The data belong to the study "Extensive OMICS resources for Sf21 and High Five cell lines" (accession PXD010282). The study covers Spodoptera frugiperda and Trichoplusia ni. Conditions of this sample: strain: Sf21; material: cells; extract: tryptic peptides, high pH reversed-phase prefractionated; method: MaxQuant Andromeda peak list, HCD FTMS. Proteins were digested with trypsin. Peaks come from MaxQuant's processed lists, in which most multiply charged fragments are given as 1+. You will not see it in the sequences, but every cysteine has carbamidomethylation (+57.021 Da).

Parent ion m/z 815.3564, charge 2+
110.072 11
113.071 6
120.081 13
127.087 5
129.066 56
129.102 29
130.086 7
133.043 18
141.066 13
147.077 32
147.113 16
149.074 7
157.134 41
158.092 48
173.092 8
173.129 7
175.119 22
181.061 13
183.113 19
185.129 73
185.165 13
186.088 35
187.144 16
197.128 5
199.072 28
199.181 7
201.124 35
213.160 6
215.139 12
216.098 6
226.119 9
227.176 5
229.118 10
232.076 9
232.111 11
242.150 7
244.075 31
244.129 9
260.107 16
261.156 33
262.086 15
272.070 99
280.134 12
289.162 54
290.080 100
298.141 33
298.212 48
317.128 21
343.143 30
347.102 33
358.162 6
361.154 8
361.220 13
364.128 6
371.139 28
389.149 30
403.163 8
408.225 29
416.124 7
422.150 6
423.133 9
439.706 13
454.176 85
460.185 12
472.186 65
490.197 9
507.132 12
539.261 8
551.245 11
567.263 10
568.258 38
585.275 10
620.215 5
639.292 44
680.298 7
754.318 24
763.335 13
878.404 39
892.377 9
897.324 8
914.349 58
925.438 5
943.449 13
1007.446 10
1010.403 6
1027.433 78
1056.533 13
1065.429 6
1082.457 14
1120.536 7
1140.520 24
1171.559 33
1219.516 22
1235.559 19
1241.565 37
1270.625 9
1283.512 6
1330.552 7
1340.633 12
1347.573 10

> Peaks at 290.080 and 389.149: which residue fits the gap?
The gap amounts to 99.069; the matching residue is valine (V) at residue mass 99.068.

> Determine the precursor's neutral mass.
Mass (neutral) 1628.698 Da, computed as (m/z − 1.00728) × 2.

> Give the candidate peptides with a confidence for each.
ECVTILCDACFNK [99%]

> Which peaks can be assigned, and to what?
| m/z | ion |
|---|---|
| 290.080 | b2 |
| 272.070 | b2-H2O |
| 1027.433 | y8 |
| 472.186 | b4-H2O |
| 914.349 | y7 |
| 639.292 | y5 |
| 568.258 | y4 |
| 1241.565 | y10 |
| 347.102 | internal CDA |
| 261.156 | y2 |
| 389.149 | b3 |
| 129.102 | y1-H2O |
| 408.225 | y3 |
| 371.139 | b3-H2O |
| 754.318 | y6 |
| 1140.520 | y9 |
| 133.043 | C(cam) immonium |
| 147.113 | y1 |
| 262.086 | a2 |
| 120.081 | F immonium |
| 507.132 | internal CDAC |
| 460.185 | internal LCDA |
| 1340.633 | y11 |
| 585.275 | b5-H2O |
| 490.197 | b4 |
| 244.129 | y2-NH3 |
| 361.154 | a3 |
| 897.324 | y7-NH3 |
| 130.086 | y1-NH3 |
| 1010.403 | y8-NH3 |
| 422.150 | internal CFN |

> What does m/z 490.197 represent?
The ion observed at m/z 490.197 is b4. It represents the first 4 residues (ECVT), charge 1+.